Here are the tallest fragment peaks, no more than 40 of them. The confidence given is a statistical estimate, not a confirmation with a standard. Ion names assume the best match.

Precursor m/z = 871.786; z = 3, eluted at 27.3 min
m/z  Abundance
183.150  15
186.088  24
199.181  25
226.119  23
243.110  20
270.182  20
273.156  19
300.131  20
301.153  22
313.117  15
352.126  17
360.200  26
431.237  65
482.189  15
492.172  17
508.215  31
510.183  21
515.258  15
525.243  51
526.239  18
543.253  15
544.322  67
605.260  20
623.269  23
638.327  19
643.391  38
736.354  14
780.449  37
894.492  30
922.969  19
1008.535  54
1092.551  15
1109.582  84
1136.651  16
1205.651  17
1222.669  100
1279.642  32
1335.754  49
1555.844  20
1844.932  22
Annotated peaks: {"int(GQ)": 186.088, "b3": 243.110, "int(GVI)": 270.182, "b4": 300.131, "int(GSGV)": 301.153, "y3": 360.200, "y4": 431.237, "a7": 515.258, "b7-H2O": 525.243, "b7": 543.253, "y5": 544.322, "b8-H2O": 638.327, "y6": 643.391, "y7": 780.449, "y8": 894.492, "y17++": 922.969, "y9": 1008.535, "y10-NH3": 1092.551, "y10": 1109.582, "y11-NH3": 1205.651, "y11": 1222.669, "y12": 1335.754, "y14": 1555.844, "y17": 1844.932}
First choice: GGQGSGVIISSDGYILTNNHVIANAR
Estimated confidence: 99%
Modifications: none
Chemical formula: C111H181N35O38
Matched intensity: 73%
Cleavages seen: 15 of 25
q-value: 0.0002
Protein match: Putative periplasmic serine endoprotease DegP-like (NITMOv2_0222, A0A0K2G6R1)
Position in protein: 113-138
Neutral mass: 2612.336 Da

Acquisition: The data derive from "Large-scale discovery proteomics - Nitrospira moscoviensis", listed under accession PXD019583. The sample was taken from Nitrospira moscoviensis. Recorded for this sample: strain: M-1; genome: NZ_CP011801.1; material: cells; medium: NOB mineral salts medium with nitrite; setting: membrane bioreactor, steady state; extract: membrane protein fraction (DDM solubilised). Digestion of the proteins employed trypsin. Spectra from Q Exactive.